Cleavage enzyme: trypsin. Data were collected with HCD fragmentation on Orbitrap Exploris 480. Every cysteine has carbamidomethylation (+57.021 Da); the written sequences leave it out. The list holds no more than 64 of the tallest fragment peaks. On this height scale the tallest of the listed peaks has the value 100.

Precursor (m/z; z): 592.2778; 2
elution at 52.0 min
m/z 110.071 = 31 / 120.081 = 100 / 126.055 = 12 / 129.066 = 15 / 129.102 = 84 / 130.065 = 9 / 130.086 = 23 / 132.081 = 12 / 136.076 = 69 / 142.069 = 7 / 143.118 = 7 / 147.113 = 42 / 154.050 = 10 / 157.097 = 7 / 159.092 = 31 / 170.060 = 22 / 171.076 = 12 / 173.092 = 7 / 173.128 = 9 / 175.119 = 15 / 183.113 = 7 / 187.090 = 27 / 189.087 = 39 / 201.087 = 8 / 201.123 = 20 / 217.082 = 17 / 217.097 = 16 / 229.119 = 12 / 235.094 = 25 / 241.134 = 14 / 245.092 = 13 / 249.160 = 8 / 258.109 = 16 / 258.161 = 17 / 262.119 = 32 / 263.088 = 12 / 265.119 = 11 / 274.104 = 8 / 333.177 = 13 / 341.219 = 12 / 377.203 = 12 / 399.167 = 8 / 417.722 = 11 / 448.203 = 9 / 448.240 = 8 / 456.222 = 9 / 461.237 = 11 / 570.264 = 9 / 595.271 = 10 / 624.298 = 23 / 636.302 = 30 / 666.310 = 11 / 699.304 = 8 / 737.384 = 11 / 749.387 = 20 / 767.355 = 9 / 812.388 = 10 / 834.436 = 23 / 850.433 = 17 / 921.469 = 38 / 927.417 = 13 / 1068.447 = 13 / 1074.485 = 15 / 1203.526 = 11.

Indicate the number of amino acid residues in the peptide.
Residues: 10.

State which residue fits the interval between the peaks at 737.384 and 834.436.
Subtraction gives 97.052, which matches the residue mass of proline (P) (97.053).

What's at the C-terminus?
K = lysine.

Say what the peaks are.
y1 +K at 147.11; y4 +DQA at 461.24; y5 +Y at 624.30; y6 +L at 737.38; y7 +P at 834.44; y7²⁺ at 417.72; y8 +S at 921.47; b2 +MM at 263.09; y1-H2O at 129.10; y1-NH3 at 130.09; y2-NH3 at 201.12; a2 at 235.09; immonium Y at 136.08

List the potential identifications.
MMSPLYDQAK
Conf.: high, 99%
Apparently also in the isolation window: SEGAEVEFDLENHGDK, charge 3, m/z 592.60; its peaks: b2 at 217.08; b3 at 274.10; y4 at 456.22; y5 at 570.26; y6 at 699.30; y7 at 812.39; y8 at 927.42; y9 at 1074.49; y10 at 1203.53